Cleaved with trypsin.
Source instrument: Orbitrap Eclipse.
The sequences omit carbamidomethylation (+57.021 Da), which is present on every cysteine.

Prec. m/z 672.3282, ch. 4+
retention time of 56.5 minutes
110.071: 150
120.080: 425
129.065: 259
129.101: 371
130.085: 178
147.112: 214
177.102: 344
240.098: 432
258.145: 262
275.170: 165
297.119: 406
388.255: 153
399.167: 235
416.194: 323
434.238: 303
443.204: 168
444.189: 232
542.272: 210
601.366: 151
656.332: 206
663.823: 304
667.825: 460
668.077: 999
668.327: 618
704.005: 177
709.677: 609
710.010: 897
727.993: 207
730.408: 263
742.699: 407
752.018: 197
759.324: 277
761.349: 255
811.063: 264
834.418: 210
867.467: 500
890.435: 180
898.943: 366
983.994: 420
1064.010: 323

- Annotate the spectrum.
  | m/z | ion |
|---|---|
| 147.11 | y1 +K |
| 275.17 | y2 +Q |
| 388.26 | y3 +L |
| 601.37 | y5 +NV |
| 730.41 | y6 +E |
| 867.47 | y7 +H |
| 434.24 | y7++ |
| 834.42 | y14++ |
| 898.94 | y15++ +E |
| 983.99 | y17++ +GI |
| 656.33 | y17+++ |
| 1064.01 | y18++ +C |
| 709.68 | y18+++ |
| 742.70 | y19+++ +V |
| 129.10 | y1-H2O |
| 130.09 | y1-NH3 |
| 258.15 | y2-NH3 |
| 240.10 | b2-NH3 |
| 297.12 | b3-NH3 |
| 443.20 | b4-H2O |
| 444.19 | b4-NH3 |
| 542.27 | b5-H2O |
| 759.32 | b7-H2O |
| 667.83 | p-H2O++++ |
| 668.08 | p-NH3++++ |
| 110.07 | imm. H |
| 120.08 | imm. F |
| 668.33 | p-NH3++++ isotope |
| 710.01 | y18+++ isotope |

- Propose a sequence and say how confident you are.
  QQGFVCGIEDKEQNSVHENVLQK
Estimated probability: 0.99